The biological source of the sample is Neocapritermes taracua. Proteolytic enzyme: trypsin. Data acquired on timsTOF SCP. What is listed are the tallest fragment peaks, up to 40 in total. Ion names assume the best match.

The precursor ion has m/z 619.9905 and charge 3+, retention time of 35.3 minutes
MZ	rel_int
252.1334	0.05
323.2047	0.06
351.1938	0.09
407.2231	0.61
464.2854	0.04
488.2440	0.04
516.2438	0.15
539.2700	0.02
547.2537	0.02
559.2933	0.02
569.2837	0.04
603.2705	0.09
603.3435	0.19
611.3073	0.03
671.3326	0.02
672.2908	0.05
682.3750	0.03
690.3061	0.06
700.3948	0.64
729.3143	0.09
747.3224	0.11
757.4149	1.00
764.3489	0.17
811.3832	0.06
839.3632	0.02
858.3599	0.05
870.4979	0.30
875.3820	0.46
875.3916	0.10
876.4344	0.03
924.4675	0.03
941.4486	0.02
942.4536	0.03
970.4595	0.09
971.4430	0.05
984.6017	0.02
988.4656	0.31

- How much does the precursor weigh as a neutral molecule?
  1856.950 Da, found by subtracting 1.00728 from the m/z and multiplying the difference by 3.

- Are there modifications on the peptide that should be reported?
  Yes. Modification(s): oxidation on M4.

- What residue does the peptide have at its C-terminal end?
  Lysine [K].

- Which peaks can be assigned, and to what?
  y3 at 407.2231; y5 at 603.3435; y6 at 700.3948; y7 at 757.4149; y8 at 870.4979; b5 at 516.2438; b6 at 603.2705; b7 at 690.3061; b8 at 747.3224; b9 at 875.3916; b10 at 988.4656; b7-H2O at 672.2908; b8-H2O at 729.3143; b9-CH4SO at 811.3832; b9-NH3 at 858.3599; b10-CH4SO at 924.4675; b10-H2O at 970.4595; b10-NH3 at 971.4430; internal-GPP at 252.1334

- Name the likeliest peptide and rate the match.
  GPTM[+15.9949]LSSGQLIGPPVPYK - good, 95%

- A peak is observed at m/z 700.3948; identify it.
  m/z 700.3948 is assigned as y6, that is, the last 6 residues (PPVPYK), charge 1+.

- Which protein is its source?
  Laccase BP76 (A0A0S3AND7), residues 256 to 273.

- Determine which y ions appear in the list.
  y3, y5, y6, y7 and y8.